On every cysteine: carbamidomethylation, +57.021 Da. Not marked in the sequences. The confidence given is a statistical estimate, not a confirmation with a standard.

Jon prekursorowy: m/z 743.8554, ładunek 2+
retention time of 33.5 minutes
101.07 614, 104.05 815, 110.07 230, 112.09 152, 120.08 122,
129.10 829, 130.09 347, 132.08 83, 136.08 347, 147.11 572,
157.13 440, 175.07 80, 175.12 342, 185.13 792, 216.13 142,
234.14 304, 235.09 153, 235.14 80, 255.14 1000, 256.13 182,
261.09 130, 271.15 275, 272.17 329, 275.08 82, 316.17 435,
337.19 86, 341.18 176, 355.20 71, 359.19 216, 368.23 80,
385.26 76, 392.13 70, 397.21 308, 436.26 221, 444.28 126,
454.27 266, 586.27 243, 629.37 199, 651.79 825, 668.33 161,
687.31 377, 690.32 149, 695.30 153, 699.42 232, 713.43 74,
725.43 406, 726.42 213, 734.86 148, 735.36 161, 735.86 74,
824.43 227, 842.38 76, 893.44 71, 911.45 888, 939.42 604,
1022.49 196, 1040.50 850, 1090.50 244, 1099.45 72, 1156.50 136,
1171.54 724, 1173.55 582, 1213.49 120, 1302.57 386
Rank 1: LAMMESGVRDYSK - confident, 99%
PTMs: none
Theoretical neutral mass: 1485.6956 Da
Intensity explained: 57%
Source protein: Centrosomal protein of 135 kDa (CEP135, Q66GS9)
Protein positions: 220-232
Order taken from the database: G7-V8, R9-D10
Marked peaks: 911.45 = y8, 1040.50 = y9, 129.10 = y1-H2O, 651.79 = y11++, 104.05 = imm(M), 185.13 = b2, 1171.54 = y10, 147.11 = y1, 157.13 = a2, 316.17 = b3, 1302.57 = y11, 687.31 = y12++, 130.09 = y1-NH3, 136.08 = imm(Y), 397.21 = y3, 234.14 = y2, 1090.50 = b10, 586.27 = y10++, 824.43 = y7, 1022.49 = y9-H2O, 668.33 = y5, 112.09 = imm(R-NH3), 216.13 = y2-H2O, 261.09 = ME internal, 893.44 = y8-H2O, 392.13 = MME internal

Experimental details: Derived from Homo sapiens. Protein cleavage by trypsin. Fragmentation type: HCD.